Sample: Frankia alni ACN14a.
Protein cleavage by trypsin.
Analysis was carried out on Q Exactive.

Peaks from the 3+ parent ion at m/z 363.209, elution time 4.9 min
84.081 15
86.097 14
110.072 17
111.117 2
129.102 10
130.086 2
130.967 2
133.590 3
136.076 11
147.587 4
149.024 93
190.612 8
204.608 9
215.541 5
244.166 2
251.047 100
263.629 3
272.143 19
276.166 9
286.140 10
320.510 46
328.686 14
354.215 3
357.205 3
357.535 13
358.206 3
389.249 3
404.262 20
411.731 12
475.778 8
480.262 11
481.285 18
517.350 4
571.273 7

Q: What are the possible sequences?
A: HRNYITRK
Certainty: 99%

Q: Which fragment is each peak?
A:
mz,ion
84.081,imm K-NH3
86.097,imm L/I
110.072,imm H
129.102,y1-H2O+
130.086,y1-NH3+
136.076,imm Y
147.587,b2++
204.608,b3++
286.140,b4++
357.205,precursor-H2O+++
357.535,precursor-NH3+++
404.262,y3+
475.778,y7++
517.350,y4+
571.273,b4+

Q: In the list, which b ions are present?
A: b2, b3 and b4.

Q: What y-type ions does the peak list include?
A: y3, y4 and y7.

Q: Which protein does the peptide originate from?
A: Large ribosomal subunit protein bL33 (rpmG, Q0RRU1), residues 19 to 26.